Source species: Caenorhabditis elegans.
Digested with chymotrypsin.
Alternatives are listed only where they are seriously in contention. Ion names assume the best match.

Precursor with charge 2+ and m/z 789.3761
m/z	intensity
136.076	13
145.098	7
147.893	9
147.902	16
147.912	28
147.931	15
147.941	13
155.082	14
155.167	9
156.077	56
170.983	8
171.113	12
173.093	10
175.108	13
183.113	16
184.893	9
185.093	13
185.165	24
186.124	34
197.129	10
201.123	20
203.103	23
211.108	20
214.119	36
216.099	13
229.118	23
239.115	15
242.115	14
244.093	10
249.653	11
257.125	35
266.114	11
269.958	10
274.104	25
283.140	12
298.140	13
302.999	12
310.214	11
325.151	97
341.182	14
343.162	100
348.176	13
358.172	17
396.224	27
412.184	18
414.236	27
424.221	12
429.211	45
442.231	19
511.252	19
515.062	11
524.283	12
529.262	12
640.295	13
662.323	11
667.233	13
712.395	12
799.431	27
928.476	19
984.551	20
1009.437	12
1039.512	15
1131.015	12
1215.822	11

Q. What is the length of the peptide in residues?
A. Residues: 15.

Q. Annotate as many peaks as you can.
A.
ion	m/z
y1	156.077
y2	257.125
y3	358.172
y4	429.211
y7	712.395
y8	799.431
y9	928.476
b2	203.103
y2-H2O	239.115
y5-H2O	524.283
y10-NH3	1039.512
b2-H2O	185.093
b3-H2O	242.115
a2	175.108
internal TGD	274.104

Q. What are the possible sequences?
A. TTGDFQESGLIATTH
Match confidence: 99%

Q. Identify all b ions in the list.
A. b2.

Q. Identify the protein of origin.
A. Neuferricin homolog (tag-131, Q9XXA7), residues 155 to 169.

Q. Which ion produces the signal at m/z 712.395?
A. m/z 712.395, ion y7, the last 7 residues (GLIATTH), charge 1+.